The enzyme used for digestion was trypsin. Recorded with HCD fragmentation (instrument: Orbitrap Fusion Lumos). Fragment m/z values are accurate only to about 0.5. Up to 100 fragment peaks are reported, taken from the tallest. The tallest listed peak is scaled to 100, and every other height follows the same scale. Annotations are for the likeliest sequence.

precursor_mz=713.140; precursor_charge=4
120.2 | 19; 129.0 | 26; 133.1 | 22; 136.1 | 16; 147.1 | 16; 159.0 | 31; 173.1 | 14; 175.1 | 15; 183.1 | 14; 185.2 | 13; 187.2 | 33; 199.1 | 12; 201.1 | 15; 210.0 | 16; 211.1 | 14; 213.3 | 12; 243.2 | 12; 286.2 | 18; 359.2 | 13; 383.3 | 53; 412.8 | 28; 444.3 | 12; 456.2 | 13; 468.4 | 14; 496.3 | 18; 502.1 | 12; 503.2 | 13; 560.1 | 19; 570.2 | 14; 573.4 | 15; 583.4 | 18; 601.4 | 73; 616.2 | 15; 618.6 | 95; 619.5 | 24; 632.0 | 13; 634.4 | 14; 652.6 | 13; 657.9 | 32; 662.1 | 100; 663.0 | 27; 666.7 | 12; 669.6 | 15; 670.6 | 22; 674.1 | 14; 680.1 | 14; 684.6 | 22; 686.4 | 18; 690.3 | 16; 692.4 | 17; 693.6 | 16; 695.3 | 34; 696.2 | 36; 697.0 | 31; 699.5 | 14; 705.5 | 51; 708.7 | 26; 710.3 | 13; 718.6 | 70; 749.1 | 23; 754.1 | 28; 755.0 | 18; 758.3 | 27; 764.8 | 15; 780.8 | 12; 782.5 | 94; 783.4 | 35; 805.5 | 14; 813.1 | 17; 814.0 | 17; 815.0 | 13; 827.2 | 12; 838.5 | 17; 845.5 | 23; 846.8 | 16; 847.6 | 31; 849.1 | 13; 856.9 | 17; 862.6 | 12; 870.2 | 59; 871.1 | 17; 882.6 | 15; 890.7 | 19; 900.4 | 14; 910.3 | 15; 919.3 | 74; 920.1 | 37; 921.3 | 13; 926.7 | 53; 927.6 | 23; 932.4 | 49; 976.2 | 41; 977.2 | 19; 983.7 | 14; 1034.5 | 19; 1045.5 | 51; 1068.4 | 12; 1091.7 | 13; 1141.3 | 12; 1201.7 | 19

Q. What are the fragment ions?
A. y1 +R 175.1, y12^2 618.6, y13^2 +S 662.1, y14^2 +L 718.6, y15^2 +A 754.1, y16^2 +G 782.5, y18^2 +SE 890.7, y19^2 +G 919.3, b2 +VT 201.1, b4 +AS 359.2, b9 900.4, b2-H2O 183.1, b5-H2O 456.2, a2 173.1

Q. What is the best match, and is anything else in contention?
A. VTASDPLDTLGSEGALSPGGVASLLRLPR
Est. probability: 0.99
Other contenders: none

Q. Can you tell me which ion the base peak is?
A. Assignment for m/z 662.1: y13^2, i.e. the last 13 residues (SPGGVASLLRLPR), charge 2+.

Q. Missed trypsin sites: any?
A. 1; cleavage was missed after R26.